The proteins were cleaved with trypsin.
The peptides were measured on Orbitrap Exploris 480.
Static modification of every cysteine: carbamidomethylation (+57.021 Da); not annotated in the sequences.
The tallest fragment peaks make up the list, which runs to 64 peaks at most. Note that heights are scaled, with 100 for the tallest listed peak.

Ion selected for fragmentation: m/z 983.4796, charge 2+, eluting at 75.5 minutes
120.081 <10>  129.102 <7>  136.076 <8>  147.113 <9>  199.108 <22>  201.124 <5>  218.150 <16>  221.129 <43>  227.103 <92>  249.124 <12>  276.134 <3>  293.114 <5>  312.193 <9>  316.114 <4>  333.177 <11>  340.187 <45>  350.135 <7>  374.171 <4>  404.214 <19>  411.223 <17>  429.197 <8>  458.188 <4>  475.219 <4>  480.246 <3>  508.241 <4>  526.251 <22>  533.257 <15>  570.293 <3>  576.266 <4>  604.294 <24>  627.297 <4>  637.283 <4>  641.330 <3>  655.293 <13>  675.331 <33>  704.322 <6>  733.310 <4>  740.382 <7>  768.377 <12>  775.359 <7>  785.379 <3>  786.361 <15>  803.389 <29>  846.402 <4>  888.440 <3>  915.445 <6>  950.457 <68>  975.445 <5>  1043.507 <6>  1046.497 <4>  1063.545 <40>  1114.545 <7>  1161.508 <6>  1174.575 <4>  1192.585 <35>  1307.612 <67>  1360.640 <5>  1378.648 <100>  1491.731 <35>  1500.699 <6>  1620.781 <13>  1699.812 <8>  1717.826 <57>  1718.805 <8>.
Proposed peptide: TFPEIADELFQAAEADAK, firm, 99%
Mods: none | Molecular formula: C88H132N20O31 | Calculated monoisotopic mass: 1964.9367 Da | Mass error: +4.0 ppm | Explained intensity: 87% | Bond coverage: 16 of 17 | Measured neutral mass: 1964.945 Da
Identified fragments:
120.081 <10> [imm F]  129.102 <7> [y1-H2O]  136.076 <8> [n/a]  147.113 <9> [y1]  199.108 <22> [int. PE-CO]  201.124 <5> [y2-NH3]  218.150 <16> [y2]  221.129 <43> [a2]  227.103 <92> [int. PE]  249.124 <12> [b2]  276.134 <3> [int. FQ]  293.114 <5> [n/a]  312.193 <9> [n/a]  316.114 <4> [int. ADE]  333.177 <11> [y3]  340.187 <45> [int. PEI]  350.135 <7> [n/a]  374.171 <4> [int. FPE]  404.214 <19> [y4]  411.223 <17> [int. PEIA]  429.197 <8> [int. EIAD]  458.188 <4> [n/a]  475.219 <4> [b4]  480.246 <3> [n/a]  508.241 <4> [n/a]  526.251 <22> [int. PEIAD]  533.257 <15> [y5]  570.293 <3> [b5-H2O]  576.266 <4> [n/a]  604.294 <24> [y6]  627.297 <4> [n/a]  637.283 <4> [n/a]  641.330 <3> [b6-H2O]  655.293 <13> [int. PEIADE]  675.331 <33> [y7]  704.322 <6> [n/a]  733.310 <4> [n/a]  740.382 <7> [n/a]  768.377 <12> [n/a]  775.359 <7> [n/a]  785.379 <3> [y8-H2O]  786.361 <15> [y8-NH3]  803.389 <29> [y8]  846.402 <4> [n/a]  888.440 <3> [n/a]  915.445 <6> [n/a]  950.457 <68> [y9]  975.445 <5> [n/a]  1043.507 <6> [n/a]  1046.497 <4> [n/a]  1063.545 <40> [y10]  1114.545 <7> [n/a]  1161.508 <6> [n/a]  1174.575 <4> [y11-H2O]  1192.585 <35> [y11]  1307.612 <67> [y12]  1360.640 <5> [y13-H2O]  1378.648 <100> [y13]  1491.731 <35> [y14]  1500.699 <6> [n/a]  1620.781 <13> [y15]  1699.812 <8> [y16-H2O]  1717.826 <57> [y16]  1718.805 <8> [n/a].